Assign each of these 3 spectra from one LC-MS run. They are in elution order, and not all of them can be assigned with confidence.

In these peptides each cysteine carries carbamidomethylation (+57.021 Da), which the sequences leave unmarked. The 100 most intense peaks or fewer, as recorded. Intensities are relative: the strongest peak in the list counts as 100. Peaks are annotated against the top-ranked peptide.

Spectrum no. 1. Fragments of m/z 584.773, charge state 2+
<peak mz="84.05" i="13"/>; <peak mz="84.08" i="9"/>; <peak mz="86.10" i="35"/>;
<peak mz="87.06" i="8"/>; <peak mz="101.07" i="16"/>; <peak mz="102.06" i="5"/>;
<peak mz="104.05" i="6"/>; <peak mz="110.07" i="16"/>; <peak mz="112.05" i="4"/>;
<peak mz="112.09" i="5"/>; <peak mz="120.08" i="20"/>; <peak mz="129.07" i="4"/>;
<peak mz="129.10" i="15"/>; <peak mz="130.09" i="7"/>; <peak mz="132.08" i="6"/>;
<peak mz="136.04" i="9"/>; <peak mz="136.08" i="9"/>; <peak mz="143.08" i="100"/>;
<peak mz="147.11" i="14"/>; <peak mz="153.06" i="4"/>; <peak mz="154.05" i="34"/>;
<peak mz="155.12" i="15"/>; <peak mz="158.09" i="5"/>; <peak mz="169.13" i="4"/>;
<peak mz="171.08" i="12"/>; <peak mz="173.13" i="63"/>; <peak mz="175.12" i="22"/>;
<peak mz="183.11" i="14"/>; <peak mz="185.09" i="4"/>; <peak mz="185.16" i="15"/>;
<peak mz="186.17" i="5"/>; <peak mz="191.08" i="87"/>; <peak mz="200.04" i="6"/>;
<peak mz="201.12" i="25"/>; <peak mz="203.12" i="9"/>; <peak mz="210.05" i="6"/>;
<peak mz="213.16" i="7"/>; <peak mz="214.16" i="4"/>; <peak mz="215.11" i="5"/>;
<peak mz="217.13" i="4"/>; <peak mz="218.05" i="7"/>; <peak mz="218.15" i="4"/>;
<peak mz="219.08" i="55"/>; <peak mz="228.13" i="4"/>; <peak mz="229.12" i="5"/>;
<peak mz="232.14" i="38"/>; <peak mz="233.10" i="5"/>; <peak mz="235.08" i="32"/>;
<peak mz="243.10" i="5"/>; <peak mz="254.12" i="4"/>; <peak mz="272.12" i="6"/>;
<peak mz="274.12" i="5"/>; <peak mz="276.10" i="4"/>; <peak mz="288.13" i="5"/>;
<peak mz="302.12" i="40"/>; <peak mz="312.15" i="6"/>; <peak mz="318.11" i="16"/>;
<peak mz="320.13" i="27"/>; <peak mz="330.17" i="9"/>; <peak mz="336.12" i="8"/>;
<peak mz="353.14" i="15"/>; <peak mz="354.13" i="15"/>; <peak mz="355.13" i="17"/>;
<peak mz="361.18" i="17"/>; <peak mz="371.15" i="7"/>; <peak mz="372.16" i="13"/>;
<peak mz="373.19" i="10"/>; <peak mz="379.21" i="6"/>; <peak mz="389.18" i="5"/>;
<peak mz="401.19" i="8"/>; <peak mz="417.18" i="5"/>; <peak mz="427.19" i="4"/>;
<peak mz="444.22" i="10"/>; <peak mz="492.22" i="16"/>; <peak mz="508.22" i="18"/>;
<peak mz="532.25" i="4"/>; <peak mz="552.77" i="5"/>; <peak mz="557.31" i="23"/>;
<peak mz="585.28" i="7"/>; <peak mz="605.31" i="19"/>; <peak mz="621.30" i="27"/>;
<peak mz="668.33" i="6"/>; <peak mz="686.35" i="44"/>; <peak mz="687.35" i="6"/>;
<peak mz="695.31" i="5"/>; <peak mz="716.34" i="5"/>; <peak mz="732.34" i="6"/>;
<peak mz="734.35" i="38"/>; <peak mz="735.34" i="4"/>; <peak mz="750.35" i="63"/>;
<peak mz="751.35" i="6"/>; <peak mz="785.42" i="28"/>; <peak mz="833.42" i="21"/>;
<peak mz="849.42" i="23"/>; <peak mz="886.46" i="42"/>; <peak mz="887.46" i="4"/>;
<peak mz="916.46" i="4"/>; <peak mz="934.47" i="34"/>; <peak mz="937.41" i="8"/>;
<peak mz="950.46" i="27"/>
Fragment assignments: imm(E-18) at 84.05, imm(L/I) at 86.10, imm(E) at 102.06, imm(M) at 104.05, imm(R-17) at 112.09, y1-17 at 158.09, b2-64 at 171.08, y1 at 175.12, y2-17 at 215.11, y2 at 232.14, b2 at 235.08, b3-64 at 272.12, internal TVE-18 at 312.15, b3-18 at 318.11, internal TVE at 330.17, b3 at 336.12, y3 at 361.18, b4-18 at 417.18, y4 at 492.22, y9-18^2 at 532.25, precursor-64^2 at 552.77, y5 at 605.31, y6-18 at 716.34, y6 at 734.35, y7 at 833.42, y8-18 at 916.46, y8 at 934.47
Peptide: SM[Oxidation]TVEIMEGR (favoured); else SMTVEIM[Oxidation]EGR (outside chance)
The doubt is over which residue is modified.
Protein match: Succinate dehydrogenase [ubiquinone] flavoprotein subunit, mitochondrial (sdha-1, Q09508); Location: 327-336; Measured neutral mass: 1167.531 Da

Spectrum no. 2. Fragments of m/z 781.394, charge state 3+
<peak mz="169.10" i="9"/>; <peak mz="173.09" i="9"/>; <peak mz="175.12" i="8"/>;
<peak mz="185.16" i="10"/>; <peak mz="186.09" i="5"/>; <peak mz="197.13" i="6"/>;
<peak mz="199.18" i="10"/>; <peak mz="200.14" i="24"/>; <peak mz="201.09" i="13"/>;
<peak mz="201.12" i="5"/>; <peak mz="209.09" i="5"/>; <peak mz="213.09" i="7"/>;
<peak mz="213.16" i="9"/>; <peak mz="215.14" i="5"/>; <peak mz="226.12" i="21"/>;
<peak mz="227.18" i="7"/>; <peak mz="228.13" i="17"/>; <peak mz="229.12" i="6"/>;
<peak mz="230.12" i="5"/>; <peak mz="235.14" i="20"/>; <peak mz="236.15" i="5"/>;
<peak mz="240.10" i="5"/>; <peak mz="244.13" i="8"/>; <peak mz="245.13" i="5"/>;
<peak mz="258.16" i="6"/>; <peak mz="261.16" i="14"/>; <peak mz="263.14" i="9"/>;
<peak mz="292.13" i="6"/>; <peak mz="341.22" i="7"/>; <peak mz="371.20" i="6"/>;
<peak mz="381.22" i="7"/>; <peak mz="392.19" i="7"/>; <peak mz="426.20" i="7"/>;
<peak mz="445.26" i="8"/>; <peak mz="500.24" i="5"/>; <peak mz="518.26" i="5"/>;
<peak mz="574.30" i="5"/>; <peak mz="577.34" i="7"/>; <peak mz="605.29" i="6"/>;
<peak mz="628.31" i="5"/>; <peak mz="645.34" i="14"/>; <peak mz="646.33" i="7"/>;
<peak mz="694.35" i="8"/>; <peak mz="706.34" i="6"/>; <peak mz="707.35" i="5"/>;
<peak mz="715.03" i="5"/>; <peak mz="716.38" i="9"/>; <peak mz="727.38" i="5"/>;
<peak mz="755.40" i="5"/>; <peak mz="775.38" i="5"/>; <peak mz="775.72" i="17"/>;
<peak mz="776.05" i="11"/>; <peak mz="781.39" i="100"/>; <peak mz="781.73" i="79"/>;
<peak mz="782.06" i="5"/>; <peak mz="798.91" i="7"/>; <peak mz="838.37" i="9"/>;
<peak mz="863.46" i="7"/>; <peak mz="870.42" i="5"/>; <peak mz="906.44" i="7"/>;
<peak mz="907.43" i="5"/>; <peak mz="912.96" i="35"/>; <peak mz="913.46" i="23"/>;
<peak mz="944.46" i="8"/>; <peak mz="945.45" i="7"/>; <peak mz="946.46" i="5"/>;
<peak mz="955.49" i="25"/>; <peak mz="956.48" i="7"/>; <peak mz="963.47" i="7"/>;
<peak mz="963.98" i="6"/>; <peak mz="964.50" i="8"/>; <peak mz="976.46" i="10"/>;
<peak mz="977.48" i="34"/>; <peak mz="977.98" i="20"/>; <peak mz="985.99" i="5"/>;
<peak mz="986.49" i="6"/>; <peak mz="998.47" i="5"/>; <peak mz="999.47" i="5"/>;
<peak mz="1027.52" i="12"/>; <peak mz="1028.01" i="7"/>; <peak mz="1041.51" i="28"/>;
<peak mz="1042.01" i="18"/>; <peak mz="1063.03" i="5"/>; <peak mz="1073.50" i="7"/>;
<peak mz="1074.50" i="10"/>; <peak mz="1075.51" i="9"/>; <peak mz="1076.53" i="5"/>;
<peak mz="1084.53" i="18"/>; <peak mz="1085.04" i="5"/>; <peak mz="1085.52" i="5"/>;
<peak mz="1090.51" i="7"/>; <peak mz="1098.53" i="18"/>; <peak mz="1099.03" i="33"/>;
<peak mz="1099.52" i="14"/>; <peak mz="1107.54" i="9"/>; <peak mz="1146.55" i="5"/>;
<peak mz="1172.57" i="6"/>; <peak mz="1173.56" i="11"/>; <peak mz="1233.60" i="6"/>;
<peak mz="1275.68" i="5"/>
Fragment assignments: a2 at 173.09, b2 at 201.09, y2-17 at 244.13, y2 at 261.16, y4 at 518.26, b6 at 727.38, precursor-18^3 at 775.38, precursor-17^3 at 775.72, precursor-17^3 iso1 at 776.05, precursor^3 at 781.39, precursor^3 iso1 at 781.73, precursor^3 iso2 at 782.06, b13^2 at 798.91, b15^2 at 912.96, b15^2 iso1 at 913.46, b8 at 955.49, b16^2 at 977.48, b16^2 iso1 at 977.98, b17^2 at 1041.51, b17^2 iso1 at 1042.01, y17-17^2 at 1063.03, b9 at 1084.53, b18^2 at 1098.53, b18^2 iso1 at 1099.03, b18^2 iso2 at 1099.52
Peptide: AELQRELDELNERLDEQNK (secure)
Protein match: Myosin-1 (myo-1, P02567); Location: 1144-1162; Measured neutral mass: 2341.160 Da

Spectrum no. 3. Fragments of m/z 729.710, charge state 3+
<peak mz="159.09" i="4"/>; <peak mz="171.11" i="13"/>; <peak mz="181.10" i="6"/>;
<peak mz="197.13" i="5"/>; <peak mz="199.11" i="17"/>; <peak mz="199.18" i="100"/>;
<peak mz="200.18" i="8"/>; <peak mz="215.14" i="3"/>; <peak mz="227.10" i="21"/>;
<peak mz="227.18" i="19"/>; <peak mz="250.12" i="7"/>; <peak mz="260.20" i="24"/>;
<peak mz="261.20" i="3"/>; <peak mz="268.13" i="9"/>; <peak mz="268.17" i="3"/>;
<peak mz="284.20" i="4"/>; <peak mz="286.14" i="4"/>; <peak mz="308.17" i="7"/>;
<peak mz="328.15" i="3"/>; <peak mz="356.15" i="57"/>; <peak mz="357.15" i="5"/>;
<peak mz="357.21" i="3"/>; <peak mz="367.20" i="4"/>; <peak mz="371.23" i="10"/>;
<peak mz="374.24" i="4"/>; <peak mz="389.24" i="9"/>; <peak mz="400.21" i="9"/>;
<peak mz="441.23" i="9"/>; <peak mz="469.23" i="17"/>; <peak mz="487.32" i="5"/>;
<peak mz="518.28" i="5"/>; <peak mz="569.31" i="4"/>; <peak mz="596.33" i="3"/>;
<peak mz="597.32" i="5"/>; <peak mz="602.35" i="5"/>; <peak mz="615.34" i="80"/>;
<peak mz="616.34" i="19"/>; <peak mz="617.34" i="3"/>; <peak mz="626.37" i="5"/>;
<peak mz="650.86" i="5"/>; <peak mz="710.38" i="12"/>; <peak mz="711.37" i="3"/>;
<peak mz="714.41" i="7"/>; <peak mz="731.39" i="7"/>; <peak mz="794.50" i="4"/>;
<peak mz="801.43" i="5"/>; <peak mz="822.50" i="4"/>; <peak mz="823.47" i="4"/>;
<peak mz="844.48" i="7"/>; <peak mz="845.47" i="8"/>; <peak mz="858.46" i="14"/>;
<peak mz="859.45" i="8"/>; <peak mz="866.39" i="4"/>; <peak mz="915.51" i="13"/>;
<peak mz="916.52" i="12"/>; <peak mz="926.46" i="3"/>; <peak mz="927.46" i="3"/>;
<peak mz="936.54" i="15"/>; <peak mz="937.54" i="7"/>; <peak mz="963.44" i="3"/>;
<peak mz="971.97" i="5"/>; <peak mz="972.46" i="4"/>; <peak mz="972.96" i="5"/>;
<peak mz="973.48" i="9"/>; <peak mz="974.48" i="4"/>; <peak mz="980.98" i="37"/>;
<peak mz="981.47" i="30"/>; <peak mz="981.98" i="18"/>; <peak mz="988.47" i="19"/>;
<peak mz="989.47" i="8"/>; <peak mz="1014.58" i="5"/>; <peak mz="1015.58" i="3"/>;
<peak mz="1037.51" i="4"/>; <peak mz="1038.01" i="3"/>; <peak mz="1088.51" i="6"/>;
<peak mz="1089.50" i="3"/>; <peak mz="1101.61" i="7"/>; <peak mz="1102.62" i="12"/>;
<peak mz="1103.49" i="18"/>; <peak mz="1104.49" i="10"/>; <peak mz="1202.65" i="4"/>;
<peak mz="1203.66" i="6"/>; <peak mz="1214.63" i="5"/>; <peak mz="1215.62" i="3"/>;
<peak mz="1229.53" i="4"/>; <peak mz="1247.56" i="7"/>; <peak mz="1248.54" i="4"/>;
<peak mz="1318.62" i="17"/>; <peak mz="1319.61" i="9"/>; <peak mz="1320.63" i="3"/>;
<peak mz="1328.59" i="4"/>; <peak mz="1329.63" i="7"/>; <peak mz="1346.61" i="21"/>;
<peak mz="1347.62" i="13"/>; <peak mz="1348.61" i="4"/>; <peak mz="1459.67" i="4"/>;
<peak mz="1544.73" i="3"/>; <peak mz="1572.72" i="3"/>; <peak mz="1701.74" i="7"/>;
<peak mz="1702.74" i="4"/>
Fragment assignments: imm(W) at 159.09, internal IG at 171.11, internal PV at 197.13, internal PE-28 at 199.11, a2 at 199.18, a2 iso1 at 200.18, internal PE at 227.10, b2 at 227.18, y2 at 260.20, y2 iso1 at 261.20, b3 at 284.20, y5^2 at 308.17, internal PEE at 356.15, internal PEE iso1 at 357.15, y3-18 at 371.23, y3 at 389.24, internal GWR at 400.21, internal PEEI at 469.23, y4 at 518.28, y5-18 at 597.32, y5 at 615.34, y5 iso1 at 616.34, y5 iso2 at 617.34, b5 at 626.37, y6 at 714.41, a7 at 794.50, y7 at 801.43, b7 at 822.50, y8 at 858.46, b8 at 936.54, b8 iso1 at 937.54, y17-18^2 at 971.97, y9 at 973.48, y9 iso1 at 974.48, y17^2 at 980.98, y17^2 iso1 at 981.47, y17^2 iso2 at 981.98, y18^2 at 1037.51, y18^2 iso1 at 1038.01, y10 at 1088.51, b10 at 1214.63, y12-17 at 1348.61, y14-17 at 1544.73
Peptide: LIGWRPVNYDDGSVPEEIK (secure)
Protein match: Probable sodium/potassium-transporting ATPase subunit beta-3 (nkb-3, Q9XUY5); Location: 195-213; Measured neutral mass: 2186.108 Da

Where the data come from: Species listed for the study: Caenorhabditis elegans and Homo sapiens. Enzyme used for proteolysis: trypsin. Instrument used: Q Exactive HF. Fragmentation used: HCD.